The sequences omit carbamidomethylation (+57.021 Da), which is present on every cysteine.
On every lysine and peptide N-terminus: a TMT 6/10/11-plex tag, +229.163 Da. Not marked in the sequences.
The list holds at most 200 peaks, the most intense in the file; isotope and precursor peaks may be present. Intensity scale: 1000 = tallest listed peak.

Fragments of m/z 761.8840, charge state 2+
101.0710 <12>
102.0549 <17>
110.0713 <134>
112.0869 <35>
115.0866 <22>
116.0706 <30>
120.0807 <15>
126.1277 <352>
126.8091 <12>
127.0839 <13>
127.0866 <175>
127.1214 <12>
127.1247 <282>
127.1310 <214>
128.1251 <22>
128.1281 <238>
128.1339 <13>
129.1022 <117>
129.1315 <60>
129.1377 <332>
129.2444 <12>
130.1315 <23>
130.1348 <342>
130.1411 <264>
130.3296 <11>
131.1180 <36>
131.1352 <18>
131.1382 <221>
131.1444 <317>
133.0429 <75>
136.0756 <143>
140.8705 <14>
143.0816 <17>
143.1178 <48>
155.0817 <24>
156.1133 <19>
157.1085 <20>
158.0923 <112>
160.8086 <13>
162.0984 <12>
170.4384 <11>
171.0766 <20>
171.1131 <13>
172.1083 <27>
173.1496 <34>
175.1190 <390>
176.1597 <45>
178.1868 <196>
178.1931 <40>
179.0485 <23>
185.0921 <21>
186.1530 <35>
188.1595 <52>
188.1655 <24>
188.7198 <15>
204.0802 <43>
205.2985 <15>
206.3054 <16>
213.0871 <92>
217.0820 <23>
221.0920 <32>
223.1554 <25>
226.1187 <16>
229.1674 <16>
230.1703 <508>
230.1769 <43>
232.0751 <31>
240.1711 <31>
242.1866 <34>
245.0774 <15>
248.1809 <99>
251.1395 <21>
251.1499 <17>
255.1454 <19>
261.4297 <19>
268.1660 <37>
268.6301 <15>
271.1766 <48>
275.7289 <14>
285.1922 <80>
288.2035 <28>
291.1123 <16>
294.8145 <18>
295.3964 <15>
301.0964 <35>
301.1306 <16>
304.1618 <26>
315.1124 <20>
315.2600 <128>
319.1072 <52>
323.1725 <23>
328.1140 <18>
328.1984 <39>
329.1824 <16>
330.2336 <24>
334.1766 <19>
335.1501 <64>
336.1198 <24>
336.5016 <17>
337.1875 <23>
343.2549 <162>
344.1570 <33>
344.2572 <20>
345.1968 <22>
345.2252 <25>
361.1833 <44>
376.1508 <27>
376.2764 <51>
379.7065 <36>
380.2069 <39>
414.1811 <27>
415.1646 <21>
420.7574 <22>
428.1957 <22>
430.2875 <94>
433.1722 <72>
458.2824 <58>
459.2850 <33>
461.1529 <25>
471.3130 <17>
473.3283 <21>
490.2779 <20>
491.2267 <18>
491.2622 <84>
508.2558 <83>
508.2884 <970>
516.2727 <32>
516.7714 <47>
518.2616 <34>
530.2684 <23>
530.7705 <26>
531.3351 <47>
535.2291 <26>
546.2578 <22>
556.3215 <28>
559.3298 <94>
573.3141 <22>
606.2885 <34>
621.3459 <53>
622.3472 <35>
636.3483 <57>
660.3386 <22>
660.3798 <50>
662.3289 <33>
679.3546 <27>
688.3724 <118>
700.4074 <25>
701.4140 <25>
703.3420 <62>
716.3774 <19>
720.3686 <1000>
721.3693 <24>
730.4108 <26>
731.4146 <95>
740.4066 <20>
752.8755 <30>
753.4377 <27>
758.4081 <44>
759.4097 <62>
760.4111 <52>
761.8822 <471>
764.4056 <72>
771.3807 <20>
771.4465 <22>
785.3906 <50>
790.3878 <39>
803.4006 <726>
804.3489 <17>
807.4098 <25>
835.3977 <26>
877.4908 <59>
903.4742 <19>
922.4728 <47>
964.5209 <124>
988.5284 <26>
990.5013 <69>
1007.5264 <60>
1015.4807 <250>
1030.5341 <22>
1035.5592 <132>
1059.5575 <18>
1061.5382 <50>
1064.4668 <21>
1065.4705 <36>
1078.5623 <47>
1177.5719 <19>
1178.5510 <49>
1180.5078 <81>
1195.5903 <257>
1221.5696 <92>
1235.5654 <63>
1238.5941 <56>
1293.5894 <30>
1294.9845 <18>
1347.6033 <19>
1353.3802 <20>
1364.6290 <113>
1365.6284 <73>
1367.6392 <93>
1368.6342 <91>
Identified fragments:
mz,ion
175.12,y1
288.20,y2
345.23,y3
508.29,y4
720.37,y6
835.40,y7
1180.51,y10
343.25,b1
430.29,b2
559.33,b3
688.37,b4
803.40,b5
1015.48,b7
1178.55,b8
1235.57,b9
157.11,y1-H2O
158.09,y1-NH3
271.18,y2-NH3
328.20,y3-NH3
490.28,y4-H2O
491.26,y4-NH3
606.29,y5-NH3
703.34,y6-NH3
785.39,b5-H2O
315.26,a1
531.34,a3
660.38,a4
752.88,precursor-H2O 2+
761.88,precursor 2+
143.12,internal-GI-CO
171.11,internal-GI
185.09,internal-DP-CO
213.09,internal-DP
217.08,internal-SQ[+0.9840]
221.09,internal-YG
245.08,internal-ED
328.11,internal-DPD
334.18,internal-YGI
336.12,internal-DYG
376.15,internal-PDY
433.17,internal-PDYG
461.15,internal-SQ[+0.9840]ED
546.26,internal-PDYGI
102.05,Imm-E
112.09,Imm-R-NH3
136.08,Imm-Y
230.17,tag ion
126.13,reporter
127.12,reporter
127.12,reporter
127.13,reporter
128.13,reporter
128.13,reporter
128.13,reporter
129.13,reporter
129.14,reporter
130.13,reporter
130.13,reporter
130.14,reporter
131.14,reporter
131.14,reporter
131.14,reporter
344.26,b1 M+1
721.37,y6 M+1
Ranked matches:
- LSQ[+0.9840]EDPDYGIR [very high]
Chemical formula: C63[13C]4H104N15[15N]O24
Monoisotopic mass: 1521.7514 Da
Matched intensity: 63%
Backbone bonds with an ion: 9 of 10
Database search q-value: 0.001
Organism: Homo sapiens

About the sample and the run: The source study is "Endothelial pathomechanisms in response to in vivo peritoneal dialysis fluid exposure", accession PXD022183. Species sampled: Homo sapiens. The digestion used trypsin. Tandem mass spectra were obtained on Q Exactive by means of HCD fragmentation.